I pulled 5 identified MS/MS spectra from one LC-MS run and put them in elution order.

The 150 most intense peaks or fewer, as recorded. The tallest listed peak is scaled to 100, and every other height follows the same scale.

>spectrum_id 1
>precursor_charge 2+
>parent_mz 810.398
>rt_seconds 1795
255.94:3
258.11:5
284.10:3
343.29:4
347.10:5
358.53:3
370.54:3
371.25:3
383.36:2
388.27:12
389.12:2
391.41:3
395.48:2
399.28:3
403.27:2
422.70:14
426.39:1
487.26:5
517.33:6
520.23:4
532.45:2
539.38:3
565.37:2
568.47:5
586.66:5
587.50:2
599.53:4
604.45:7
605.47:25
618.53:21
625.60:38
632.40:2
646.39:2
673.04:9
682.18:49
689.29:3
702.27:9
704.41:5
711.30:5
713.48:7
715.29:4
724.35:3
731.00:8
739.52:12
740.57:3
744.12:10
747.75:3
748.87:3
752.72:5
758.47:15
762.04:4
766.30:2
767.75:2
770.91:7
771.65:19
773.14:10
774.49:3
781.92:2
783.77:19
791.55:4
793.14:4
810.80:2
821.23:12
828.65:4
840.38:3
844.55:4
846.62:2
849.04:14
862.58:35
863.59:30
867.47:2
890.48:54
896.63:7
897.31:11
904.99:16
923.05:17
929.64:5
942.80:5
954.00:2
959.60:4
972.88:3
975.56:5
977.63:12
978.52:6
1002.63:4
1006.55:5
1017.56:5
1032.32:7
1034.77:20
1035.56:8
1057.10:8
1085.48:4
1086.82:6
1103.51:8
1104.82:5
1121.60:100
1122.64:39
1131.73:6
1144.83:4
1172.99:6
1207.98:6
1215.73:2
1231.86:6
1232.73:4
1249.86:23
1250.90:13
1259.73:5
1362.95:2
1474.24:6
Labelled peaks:
| m/z | ion |
|---|---|
| 618.53 | y5 |
| 862.58 | y7 |
| 977.63 | y8 |
| 1034.77 | y9 |
| 1121.60 | y10 |
| 1249.86 | y11 |
| 625.60 | y11++ |
| 682.18 | y12++ |
| 739.52 | y13++ |
| 758.47 | b8 |
| 1002.63 | b10 |
| 1103.51 | b11 |
| 844.55 | y7-H2O |
| 959.60 | y8-H2O |
| 1017.56 | y9-NH3 |
| 568.47 | b6-H2O |
| 343.29 | a4 |
| 673.04 | b13++ or y12-H2O++ |
| 978.52 | y8 isotope |
| 1122.64 | y10 isotope |
| 1250.90 | y11 isotope |
Peptide: AADIKSGDDETQLTR
How sure: 99%
Alternatives: none
Calculated monoisotopic mass: 1618.7798 Da

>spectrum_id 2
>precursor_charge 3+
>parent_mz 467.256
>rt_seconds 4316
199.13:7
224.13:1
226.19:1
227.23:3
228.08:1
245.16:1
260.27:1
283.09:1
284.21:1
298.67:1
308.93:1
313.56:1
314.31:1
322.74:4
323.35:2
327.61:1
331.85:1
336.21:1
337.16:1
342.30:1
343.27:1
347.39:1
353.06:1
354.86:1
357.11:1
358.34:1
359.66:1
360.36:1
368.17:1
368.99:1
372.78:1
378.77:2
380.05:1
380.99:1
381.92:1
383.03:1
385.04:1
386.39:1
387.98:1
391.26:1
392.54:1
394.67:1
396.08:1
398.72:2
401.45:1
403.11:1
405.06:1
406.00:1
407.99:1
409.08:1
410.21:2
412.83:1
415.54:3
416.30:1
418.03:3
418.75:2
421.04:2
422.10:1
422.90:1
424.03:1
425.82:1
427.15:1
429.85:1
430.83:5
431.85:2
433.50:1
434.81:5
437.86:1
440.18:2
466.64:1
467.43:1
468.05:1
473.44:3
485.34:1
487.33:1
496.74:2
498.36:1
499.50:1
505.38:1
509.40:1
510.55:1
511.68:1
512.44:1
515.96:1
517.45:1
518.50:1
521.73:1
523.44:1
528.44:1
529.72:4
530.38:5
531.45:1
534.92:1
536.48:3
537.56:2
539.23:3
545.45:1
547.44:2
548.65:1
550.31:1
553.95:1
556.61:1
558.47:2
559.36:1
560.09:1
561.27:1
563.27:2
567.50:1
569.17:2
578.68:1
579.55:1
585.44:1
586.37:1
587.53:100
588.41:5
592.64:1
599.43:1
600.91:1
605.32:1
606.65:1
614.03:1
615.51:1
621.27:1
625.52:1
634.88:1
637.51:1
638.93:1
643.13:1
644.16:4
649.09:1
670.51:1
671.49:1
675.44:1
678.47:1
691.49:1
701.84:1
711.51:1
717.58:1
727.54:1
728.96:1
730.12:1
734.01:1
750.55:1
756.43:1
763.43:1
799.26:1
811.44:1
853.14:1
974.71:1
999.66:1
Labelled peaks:
| m/z | ion |
|---|---|
| 322.74 | y5++ |
| 473.44 | y8++ |
| 529.72 | y9++ |
| 587.53 | y10++ |
| 227.23 | b2 |
| 199.13 | a2 |
Peptide: LIDLDADERALR
How sure: 90%
Alternatives: none
Calculated monoisotopic mass: 1398.7467 Da

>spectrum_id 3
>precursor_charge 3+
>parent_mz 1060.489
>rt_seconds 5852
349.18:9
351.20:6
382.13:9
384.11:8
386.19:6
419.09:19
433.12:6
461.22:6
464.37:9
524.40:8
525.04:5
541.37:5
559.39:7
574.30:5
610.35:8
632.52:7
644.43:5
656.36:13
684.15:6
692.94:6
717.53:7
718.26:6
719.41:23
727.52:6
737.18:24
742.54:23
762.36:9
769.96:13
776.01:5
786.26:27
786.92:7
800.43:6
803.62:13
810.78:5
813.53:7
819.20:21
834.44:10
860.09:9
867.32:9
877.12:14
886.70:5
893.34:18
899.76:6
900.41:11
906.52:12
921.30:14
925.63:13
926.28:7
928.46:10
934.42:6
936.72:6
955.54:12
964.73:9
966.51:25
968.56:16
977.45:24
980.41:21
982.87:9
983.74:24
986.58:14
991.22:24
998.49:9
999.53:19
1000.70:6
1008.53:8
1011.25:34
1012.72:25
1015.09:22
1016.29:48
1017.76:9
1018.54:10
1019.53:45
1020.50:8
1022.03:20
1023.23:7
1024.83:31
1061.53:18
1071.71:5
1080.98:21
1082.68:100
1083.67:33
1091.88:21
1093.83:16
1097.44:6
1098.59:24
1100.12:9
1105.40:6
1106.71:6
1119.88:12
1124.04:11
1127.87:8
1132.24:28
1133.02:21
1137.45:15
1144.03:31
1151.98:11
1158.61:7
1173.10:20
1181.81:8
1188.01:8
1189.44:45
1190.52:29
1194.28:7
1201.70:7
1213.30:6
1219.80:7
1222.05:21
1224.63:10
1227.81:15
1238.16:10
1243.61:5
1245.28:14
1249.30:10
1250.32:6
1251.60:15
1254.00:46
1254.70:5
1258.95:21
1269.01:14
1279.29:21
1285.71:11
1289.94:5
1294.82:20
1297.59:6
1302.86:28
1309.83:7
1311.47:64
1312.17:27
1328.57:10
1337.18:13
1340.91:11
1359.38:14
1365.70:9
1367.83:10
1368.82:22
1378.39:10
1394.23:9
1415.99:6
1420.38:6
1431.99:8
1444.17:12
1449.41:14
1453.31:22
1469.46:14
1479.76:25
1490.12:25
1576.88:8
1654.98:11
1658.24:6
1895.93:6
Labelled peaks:
| m/z | ion |
|---|---|
| 610.35 | y9++ |
| 925.63 | y15++ |
| 982.87 | y16++ |
| 1018.54 | y17++ |
| 1082.68 | y19++ |
| 1132.24 | y20++ |
| 1189.44 | y21++ |
| 1254.00 | y22++ |
| 1311.47 | y23++ |
| 1367.83 | y24++ |
| 1431.99 | y25++ |
| 559.39 | b5 |
| 1016.29 | b9 |
| 1337.18 | b24++ |
| 1201.70 | y9-H2O |
| 541.37 | b5-H2O |
| 656.36 | b6-H2O |
| 786.26 | b7-NH3 |
| 900.41 | b8-NH3 |
| 998.49 | b9-H2O |
Peptide: TTDQLDENVGAADVDISTDQWERIM(ox)NAR
How sure: 90%
Alternatives: none
Calculated monoisotopic mass: 3178.4473 Da

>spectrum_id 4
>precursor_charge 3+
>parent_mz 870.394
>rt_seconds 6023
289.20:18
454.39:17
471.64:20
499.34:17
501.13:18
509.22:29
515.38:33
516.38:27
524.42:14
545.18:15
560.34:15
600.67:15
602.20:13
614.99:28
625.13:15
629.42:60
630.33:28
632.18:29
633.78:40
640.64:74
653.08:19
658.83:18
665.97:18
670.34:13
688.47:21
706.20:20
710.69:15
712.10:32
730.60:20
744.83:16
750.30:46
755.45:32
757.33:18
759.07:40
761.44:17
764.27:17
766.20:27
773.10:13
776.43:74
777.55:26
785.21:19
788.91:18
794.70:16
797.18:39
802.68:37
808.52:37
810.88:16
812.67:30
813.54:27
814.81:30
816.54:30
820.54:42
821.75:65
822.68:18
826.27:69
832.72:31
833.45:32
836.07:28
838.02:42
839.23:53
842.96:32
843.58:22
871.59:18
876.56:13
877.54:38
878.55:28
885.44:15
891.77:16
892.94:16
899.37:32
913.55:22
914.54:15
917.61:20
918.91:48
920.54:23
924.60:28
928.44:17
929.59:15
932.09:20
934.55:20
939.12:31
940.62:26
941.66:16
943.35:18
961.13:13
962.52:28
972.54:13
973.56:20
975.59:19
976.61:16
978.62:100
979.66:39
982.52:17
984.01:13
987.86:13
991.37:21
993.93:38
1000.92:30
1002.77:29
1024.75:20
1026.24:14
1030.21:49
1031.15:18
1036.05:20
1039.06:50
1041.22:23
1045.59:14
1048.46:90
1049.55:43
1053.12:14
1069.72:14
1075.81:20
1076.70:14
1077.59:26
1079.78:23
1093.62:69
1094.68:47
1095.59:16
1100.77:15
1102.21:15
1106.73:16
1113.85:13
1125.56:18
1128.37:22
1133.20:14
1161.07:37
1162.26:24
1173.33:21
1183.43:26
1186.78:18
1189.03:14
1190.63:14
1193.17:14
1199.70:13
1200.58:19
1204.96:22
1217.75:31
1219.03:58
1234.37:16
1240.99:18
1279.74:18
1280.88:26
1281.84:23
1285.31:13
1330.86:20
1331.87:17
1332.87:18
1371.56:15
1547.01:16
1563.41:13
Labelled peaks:
| m/z | ion |
|---|---|
| 289.20 | y2 |
| 515.38 | y4 |
| 629.42 | y5 |
| 776.43 | y6 |
| 978.62 | y8 |
| 1093.62 | y9 |
| 1279.74 | y10 |
| 640.64 | y10++ |
| 821.75 | y21+++ |
| 1217.75 | b11 |
| 1330.86 | b12 |
| 665.97 | b12++ |
| 759.07 | b13++ |
| 816.54 | b14++ |
| 917.61 | b16++ |
| 1048.46 | b18++ |
| 1161.07 | b20++ |
| 1199.70 | b11-H2O |
| 877.54 | y7 or b8 |
| 630.33 | y5 isotope |
| 777.55 | y6 isotope |
| 979.66 | y8 isotope |
| 1094.68 | y9 isotope |
| 1331.87 | b12 isotope |
Peptide: FKGLGEMNPDQLWDTTM(ox)NPENR
How sure: 90%
Alternatives: none
Calculated monoisotopic mass: 2608.1686 Da

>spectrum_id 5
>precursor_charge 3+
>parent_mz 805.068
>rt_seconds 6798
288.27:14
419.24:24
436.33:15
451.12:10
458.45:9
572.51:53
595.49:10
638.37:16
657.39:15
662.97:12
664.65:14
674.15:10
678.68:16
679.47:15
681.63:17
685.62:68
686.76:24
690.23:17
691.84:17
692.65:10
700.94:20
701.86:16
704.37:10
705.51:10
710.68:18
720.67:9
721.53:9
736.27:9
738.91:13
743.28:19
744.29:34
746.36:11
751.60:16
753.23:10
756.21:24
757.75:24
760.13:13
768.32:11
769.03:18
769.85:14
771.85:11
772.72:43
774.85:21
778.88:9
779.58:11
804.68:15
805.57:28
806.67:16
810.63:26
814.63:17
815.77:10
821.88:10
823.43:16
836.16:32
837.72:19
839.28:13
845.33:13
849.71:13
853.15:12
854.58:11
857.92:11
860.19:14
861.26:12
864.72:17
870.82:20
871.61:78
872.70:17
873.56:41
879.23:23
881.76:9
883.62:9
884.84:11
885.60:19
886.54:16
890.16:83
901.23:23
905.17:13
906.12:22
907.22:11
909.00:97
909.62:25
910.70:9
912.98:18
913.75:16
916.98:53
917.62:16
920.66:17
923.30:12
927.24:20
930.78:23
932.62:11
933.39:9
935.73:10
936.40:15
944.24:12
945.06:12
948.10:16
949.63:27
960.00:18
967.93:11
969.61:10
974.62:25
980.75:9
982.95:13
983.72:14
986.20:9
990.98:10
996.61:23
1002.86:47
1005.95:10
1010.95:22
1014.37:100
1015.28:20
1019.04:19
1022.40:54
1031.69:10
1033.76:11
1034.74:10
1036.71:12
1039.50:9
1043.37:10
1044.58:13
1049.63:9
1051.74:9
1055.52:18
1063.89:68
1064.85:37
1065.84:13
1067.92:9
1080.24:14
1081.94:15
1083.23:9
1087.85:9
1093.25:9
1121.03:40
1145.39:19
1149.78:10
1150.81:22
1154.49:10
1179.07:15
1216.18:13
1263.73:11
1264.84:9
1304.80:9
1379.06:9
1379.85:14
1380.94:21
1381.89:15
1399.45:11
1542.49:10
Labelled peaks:
| m/z | ion |
|---|---|
| 288.27 | y2 |
| 458.45 | y4 |
| 572.51 | y5 |
| 685.62 | y6 |
| 814.63 | y7 |
| 871.61 | y8 |
| 1022.40 | y18++ |
| 810.63 | b8 |
| 1036.71 | b10 |
| 1379.85 | b13 |
| 1014.37 | b19++ |
| 1063.89 | b20++ |
| 681.63 | b7 or b13-H2O++ |
| 1149.78 | y10 or b11 |
| 686.76 | y6 isotope |
| 815.77 | y7 isotope |
| 872.70 | y8 isotope |
Peptide: ALGEPVNEPELDDYGELNAVIR
How sure: 99%
Alternatives: none
Calculated monoisotopic mass: 2412.1809 Da

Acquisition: The sample material stems from Haloferax volcanii. The study maps the protein-protein interaction network of archaeal translation initiation factors and RNA polymerase subunits in Haloferax volcanii. N-terminally His6-tagged baits were overproduced in deletion or wild-type strains, affinity isolated under high salt, and co-isolated proteins identified by LC-MS/MS, with DHFR-overproducing and empty-vector strains as negative controls, in three biological replicates. Nickel-chelating Sepharose affinity eluates dialyzed, trypsin digested, C18 desalted; nanoLC on 50 cm C18 column, Orbitrap Velos Pro, data-dependent CID or HCD MS/MS; Proteome Discoverer SEQUEST search. Recorded for this sample: material: cytoplasmic extract, nickel affinity eluate; extract: His6-tag co-affinity isolation, tryptic digest. Proteolytic enzyme: trypsin. Setup: LTQ Orbitrap Velos, CID. Expect fragment mass errors of up to 0.5 m/z.